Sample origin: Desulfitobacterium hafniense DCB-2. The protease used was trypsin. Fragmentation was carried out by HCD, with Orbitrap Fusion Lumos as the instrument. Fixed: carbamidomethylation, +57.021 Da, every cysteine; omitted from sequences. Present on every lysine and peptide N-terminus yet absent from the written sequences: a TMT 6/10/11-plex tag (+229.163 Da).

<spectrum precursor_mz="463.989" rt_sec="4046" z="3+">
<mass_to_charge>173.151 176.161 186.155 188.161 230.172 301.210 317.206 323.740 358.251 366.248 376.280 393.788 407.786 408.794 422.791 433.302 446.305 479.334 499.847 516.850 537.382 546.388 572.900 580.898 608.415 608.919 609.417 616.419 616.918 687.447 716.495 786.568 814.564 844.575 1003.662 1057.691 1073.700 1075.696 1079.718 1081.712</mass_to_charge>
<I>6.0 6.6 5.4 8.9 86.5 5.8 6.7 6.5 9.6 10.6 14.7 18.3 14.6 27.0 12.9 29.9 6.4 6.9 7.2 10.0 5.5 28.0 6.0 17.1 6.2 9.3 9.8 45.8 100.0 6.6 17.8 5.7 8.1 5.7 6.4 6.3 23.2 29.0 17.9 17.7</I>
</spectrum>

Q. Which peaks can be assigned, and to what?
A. 230.172: tag ion | 317.206: b1 | 366.248: b3++ | 376.280: y1 | 422.791: b4++ | 433.302: y2 | 479.334: b5++ | 537.382: y6++ | 546.388: y3 | 716.495: y5 | 844.575: b4

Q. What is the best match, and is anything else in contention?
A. SKGILGK (prob. 99%)

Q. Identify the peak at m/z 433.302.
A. The ion at m/z 433.302 is y2, corresponding to the last 2 residues (GK), charge 1+.

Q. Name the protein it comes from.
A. Large ribosomal subunit protein uL3 (rplC, Q250N2), residues 5 to 11.

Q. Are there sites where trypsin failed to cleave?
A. Yes, 1: after K2.

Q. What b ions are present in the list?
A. b1, b3, b4 and b5.